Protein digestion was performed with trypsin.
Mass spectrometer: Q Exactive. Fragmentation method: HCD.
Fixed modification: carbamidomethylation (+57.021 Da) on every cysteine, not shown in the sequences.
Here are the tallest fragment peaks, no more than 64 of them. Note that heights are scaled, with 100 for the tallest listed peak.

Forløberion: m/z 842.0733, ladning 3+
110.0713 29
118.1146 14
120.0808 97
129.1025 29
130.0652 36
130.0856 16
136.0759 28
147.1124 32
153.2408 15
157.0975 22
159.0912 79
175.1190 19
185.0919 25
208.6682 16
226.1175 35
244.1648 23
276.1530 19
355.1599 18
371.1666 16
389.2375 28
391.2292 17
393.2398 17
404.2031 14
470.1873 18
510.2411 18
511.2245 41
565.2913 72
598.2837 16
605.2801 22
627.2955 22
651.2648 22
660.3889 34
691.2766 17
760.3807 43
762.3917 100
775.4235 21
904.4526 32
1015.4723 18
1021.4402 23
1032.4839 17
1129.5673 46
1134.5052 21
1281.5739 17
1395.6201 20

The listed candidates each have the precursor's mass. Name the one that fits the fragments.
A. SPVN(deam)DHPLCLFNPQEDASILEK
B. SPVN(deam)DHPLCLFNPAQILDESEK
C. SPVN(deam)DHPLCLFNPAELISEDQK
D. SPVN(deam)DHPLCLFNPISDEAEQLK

SPVN(deam)DHPLCLFNPQEDASILEK, choice A. Tally of matched b and y ions: 15 for A, 11 for B, 10 for C and 10 for D.

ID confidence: fairly high
Fragment ions: 110.07 -> imm(H); 120.08 -> imm(F); 129.10 -> y1-H2O; 130.07 -> y2-NH3++; 130.09 -> y1-NH3; 147.11 -> y1; 157.10 -> a2; 185.09 -> b2; 226.12 -> internal PQ; 276.15 -> y2; 355.16 -> internal PQE; 389.24 -> y3; 470.19 -> internal PQED; 511.22 -> b9++; 565.29 -> y10++; 651.26 -> b6; 660.39 -> y6; 775.42 -> y7; 904.45 -> y8; 1015.47 -> y9-NH3; 1021.44 -> b9; 1129.57 -> y10; 1134.51 -> b10; 1281.57 -> b11; 1395.62 -> b12